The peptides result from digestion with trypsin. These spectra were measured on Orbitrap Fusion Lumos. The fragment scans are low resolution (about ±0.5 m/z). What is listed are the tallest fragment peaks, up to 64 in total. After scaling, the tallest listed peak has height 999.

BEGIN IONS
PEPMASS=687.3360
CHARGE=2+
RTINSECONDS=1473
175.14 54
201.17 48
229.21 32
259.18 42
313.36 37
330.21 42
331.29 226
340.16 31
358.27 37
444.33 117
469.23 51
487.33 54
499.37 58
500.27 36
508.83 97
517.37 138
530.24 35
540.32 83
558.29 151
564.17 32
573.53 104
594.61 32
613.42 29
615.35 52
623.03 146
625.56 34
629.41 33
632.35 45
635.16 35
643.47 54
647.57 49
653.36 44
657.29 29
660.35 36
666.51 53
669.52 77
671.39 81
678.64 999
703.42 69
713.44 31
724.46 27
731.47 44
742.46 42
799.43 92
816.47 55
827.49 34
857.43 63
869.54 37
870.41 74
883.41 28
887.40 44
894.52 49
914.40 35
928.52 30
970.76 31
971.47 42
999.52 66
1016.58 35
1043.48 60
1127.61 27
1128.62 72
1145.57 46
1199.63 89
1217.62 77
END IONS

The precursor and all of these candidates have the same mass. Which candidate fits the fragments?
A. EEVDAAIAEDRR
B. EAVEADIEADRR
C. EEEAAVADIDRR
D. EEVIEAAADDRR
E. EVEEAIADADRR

Option E, EVEEAIADADRR.

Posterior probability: 99%
Peak assignments:
ion	m/z
y1+	175.14
y2+	331.29
y4+	517.37
y5+	632.35
y6+	703.42
y7+	816.47
y8++	444.33
y9+	1016.58
y9++	508.83
y10+	1145.57
y10++	573.53
y11++	623.03
b2+	229.21
b3+	358.27
b4+	487.33
b5+	558.29
b6+	671.39
b7+	742.46
b8+	857.43
b9+	928.52
b10+	1043.48
b11+	1199.63
y2-H2O+	313.36
y4-H2O+	499.37
y5-NH3+	615.35
y7-NH3+	799.43
y8-H2O+	869.54
y8-NH3+	870.41
y9-NH3+	999.52
y10-H2O+	1127.61
y10-NH3+	1128.62
b3-H2O+	340.16
b4-H2O+	469.23
b5-H2O+	540.32
b6-H2O+	653.36
b7-H2O+	724.46
a2+	201.17
a3+	330.21
a5+	530.24
prec-H2O++	678.64